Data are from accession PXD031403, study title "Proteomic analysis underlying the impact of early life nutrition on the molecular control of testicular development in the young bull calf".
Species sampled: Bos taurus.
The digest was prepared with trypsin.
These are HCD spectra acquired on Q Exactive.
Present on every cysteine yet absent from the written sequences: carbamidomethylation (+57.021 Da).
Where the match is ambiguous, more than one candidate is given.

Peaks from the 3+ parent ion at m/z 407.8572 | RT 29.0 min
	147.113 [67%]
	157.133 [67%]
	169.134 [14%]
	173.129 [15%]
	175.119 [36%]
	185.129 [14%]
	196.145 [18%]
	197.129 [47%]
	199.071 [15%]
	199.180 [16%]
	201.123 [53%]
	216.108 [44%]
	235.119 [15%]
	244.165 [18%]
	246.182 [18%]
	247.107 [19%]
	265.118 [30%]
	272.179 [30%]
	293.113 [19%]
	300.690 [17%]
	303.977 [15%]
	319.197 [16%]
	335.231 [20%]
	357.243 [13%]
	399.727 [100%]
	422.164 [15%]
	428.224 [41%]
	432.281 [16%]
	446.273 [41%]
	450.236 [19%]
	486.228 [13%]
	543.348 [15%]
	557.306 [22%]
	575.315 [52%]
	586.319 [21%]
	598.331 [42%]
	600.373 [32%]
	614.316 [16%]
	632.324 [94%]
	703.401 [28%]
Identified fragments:
* 147.113 = y1
* 265.118 = a2
* 293.113 = b2
* 428.224 = y4
* 598.331 = y6
Matches:
1. YEEAMGLSGHK - 0.90
Mods: none | Theoretical neutral mass: 1220.5496 Da | Precursor error: +0.2 ppm | Share of listed intensity explained: 17% | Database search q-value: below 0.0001 | Organism: Bos taurus